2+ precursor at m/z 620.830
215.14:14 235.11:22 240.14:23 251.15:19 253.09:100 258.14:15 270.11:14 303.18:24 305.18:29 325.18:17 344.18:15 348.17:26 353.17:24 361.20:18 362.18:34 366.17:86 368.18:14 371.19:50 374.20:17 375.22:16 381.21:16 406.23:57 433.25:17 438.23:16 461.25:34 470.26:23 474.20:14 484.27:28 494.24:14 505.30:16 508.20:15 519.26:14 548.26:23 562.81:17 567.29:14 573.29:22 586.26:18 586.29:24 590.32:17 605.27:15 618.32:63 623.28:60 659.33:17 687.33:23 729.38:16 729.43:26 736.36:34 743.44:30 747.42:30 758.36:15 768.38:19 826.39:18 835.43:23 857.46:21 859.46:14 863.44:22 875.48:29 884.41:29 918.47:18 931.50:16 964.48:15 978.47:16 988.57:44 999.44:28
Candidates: {"DHIQEIVTTGK": "99%"}
Formula: C53H89N15O19
Share of listed intensity explained: 42%
Cleavages seen: 7 of 10
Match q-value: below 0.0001
Neutral mass: 1239.645 Da
Labelled peaks:
215.14 14 none
235.11 22 none
240.14 23 none
251.15 19 none
253.09 100 b2
258.14 15 none
270.11 14 none
303.18 24 none
305.18 29 y3
325.18 17 none
344.18 15 none
348.17 26 b3-H2O
353.17 24 none
361.20 18 none
362.18 34 none
366.17 86 b3
368.18 14 none
371.19 50 int(IQE)
374.20 17 none
375.22 16 none
381.21 16 none
406.23 57 y4
433.25 17 none
438.23 16 none
461.25 34 none
470.26 23 int(QEIV)
474.20 14 none
484.27 28 int(IQEI)
494.24 14 b4
505.30 16 y5
508.20 15 none
519.26 14 none
548.26 23 none
562.81 17 none
567.29 14 none
573.29 22 none
586.26 18 none
586.29 24 none
590.32 17 none
605.27 15 b5-H2O
618.32 63 none
623.28 60 b5
659.33 17 none
687.33 23 none
729.38 16 none
729.43 26 none
736.36 34 b6
743.44 30 none
747.42 30 y7
758.36 15 none
768.38 19 none
826.39 18 none
835.43 23 b7
857.46 21 none
859.46 14 none
863.44 22 none
875.48 29 y8
884.41 29 none
918.47 18 b8-H2O
931.50 16 none
964.48 15 none
978.47 16 none
988.57 44 y9
999.44 28 none

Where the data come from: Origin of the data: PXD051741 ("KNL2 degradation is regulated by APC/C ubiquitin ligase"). The sample under study is from Arabidopsis thaliana. Recorded for this sample: extract: IgG bead affinity purification, in-gel tryptic digest. The proteins had been digested by trypsin. The instrument used was maXis.